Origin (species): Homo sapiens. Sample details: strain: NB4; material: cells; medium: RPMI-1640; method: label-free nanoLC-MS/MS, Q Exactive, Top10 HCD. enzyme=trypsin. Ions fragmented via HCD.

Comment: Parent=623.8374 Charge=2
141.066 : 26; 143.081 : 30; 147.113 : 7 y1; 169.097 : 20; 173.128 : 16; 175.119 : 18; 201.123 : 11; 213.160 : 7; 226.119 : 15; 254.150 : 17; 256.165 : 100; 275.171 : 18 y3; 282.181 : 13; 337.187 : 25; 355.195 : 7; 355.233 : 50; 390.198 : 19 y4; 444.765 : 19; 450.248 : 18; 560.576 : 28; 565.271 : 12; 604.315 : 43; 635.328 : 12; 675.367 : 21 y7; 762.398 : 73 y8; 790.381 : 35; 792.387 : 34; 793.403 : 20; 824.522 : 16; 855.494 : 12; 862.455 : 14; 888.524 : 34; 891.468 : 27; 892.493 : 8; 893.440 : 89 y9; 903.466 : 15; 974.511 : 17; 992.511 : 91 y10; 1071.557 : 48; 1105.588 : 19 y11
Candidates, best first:
  [Acetyl]-VIVMSATLDAGK (99%)
Chemical formula: C54H95N13O18S; Theoretical neutral mass: 1245.6639 Da; Mass error: -2.9 ppm; Explained intensity: 31%; Protein's organism: Homo sapiens; Observed mass: 1245.660 Da